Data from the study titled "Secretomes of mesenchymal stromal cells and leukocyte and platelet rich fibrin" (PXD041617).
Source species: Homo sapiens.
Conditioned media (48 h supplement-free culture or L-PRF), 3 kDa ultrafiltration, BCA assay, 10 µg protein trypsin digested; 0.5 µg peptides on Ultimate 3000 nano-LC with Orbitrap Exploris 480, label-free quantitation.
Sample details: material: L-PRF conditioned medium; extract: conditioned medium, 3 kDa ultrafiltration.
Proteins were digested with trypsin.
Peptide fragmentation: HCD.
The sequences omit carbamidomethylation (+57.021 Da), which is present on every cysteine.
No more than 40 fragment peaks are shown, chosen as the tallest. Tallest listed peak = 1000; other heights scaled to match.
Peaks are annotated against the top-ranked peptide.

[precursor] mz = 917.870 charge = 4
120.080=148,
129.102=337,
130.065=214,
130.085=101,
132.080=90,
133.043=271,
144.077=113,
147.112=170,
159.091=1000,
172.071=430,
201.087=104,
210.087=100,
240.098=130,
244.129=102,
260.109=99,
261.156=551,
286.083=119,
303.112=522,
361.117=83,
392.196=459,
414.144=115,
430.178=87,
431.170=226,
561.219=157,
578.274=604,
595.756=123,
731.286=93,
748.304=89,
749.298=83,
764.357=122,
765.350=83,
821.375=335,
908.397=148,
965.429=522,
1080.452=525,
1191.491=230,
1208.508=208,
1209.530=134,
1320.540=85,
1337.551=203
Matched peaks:
147.11	y1
261.16	y2
392.20	y3
578.27	y4
764.36	y5
821.38	y6
965.43	y8
1080.45	y9
1208.51	y10
1337.55	y11
172.07	b2
303.11	b3
431.17	b4
129.10	y1-H2O
130.09	y1-NH3
244.13	y2-NH3
1191.49	y10-NH3
595.76	y10-H2O++
1320.54	y11-NH3
286.08	b3-NH3
414.14	b4-NH3
748.30	b7-H2O
749.30	b7-NH3
144.08	a2
201.09	internal AE
361.12	internal CAE
120.08	Imm-F
133.04	Imm-C(cam)
159.09	Imm-W
Peptide call: NGMQFSTWDNDNDKFEGNCAEQDGSGWWMNK (0.90)
Monoisotopic mass: 3667.4463 Da
Source protein: Fibrinogen gamma chain (FGG, P02679)
Species: Homo sapiens
Peptide ends: one end was not made by the enzyme
Order not shown by the fragments: N1-G2, F5-A20, G24-S25